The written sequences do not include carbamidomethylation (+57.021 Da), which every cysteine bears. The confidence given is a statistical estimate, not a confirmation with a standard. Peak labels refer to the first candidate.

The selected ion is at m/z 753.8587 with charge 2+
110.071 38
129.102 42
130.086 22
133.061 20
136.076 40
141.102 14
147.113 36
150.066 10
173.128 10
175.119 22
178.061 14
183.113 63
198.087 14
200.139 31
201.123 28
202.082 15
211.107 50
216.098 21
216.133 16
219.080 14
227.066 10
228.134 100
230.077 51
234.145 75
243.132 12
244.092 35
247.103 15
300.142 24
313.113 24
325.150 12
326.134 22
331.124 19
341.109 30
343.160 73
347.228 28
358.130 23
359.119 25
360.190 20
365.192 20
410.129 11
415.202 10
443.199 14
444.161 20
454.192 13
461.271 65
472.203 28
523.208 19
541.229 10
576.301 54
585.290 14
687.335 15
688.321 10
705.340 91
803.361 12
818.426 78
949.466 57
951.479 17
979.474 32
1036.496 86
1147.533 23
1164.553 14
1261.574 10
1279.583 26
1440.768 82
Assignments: y1-H2O = 129.102; y1-NH3 = 130.086; y1 = 147.113; int. LS-CO = 173.128; int. LS-H2O = 183.113; int. QS-H2O = 198.087; a2 = 200.139; int. LS = 201.123; int. ND-CO = 202.082; b2-NH3 = 211.107; int. QS = 216.098; y2-H2O = 216.133; int. SM = 219.080; b2 = 228.134; int. ND = 230.077; y2 = 234.145; int. IE = 243.132; int. DQ = 244.092; int. DQS-H2O = 313.113; b3-H2O = 325.150; b3-NH3 = 326.134; int. DQS = 331.124; int. EDN-H2O = 341.109; b3 = 343.160; y3 = 347.228; int. EDN = 359.119; b4-NH3 = 454.192; y4 = 461.271; int. IEDN = 472.203; b5-NH3 = 541.229; y5 = 576.301; y6-H2O = 687.335; y6 = 705.340; y7 = 818.426; y8 = 949.466; y9 = 1036.496; y10-NH3 = 1147.533; y10 = 1164.553; y11-H2O = 1261.574; y11 = 1279.583
Best candidate: INDQSMIEDNLSK (very high, 99%)
Elemental formula: C61H103N17O25S
Calculated mass: 1505.7032 Da
Error: -0.2 ppm
Matched intensity: 74%
Backbone bonds with an ion: 11 of 12
Measured neutral mass: 1505.703 Da
Order not shown by the fragments: I1-N2

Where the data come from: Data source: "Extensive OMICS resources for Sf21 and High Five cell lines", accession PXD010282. Organisms in this study: Spodoptera frugiperda and Trichoplusia ni. Sample conditions: strain: Sf21; material: cells; extract: tryptic peptides, high pH reversed-phase prefractionated; method: MaxQuant Andromeda peak list, HCD FTMS. Proteins were cut into peptides with trypsin. Multiply charged fragments may be listed at their singly charged m/z, since the data were charge-deconvoluted.